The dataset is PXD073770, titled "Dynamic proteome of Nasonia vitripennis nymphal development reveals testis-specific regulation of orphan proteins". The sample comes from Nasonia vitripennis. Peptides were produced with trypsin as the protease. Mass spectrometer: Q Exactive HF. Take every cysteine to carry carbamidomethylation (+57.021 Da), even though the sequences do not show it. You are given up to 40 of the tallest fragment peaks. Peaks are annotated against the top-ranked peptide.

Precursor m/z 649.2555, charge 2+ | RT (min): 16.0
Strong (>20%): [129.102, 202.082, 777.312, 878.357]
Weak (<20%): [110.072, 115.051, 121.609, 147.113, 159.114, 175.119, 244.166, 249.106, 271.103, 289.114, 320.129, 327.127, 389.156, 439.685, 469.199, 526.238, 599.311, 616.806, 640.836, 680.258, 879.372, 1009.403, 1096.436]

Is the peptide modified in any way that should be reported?
No reportable modification.

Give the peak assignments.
{"175.119": "y1 +R", "680.258": "y5", "777.312": "y6 +P", "389.156": "y6++", "878.357": "y7 +T", "439.685": "y7++", "1009.403": "y8 +M", "1096.436": "y9 +S", "202.082": "b2 +SN", "289.114": "b3 +S", "271.103": "b3-H2O", "320.129": "SMT internal"}

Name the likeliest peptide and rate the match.
- SNSMTPCGQCR: 99%

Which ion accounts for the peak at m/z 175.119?
m/z 175.119 is y1: the last residue (R), charge 1+.

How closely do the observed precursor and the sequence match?
The theoretical m/z is 649.2577, which gives an error of -3.4 ppm.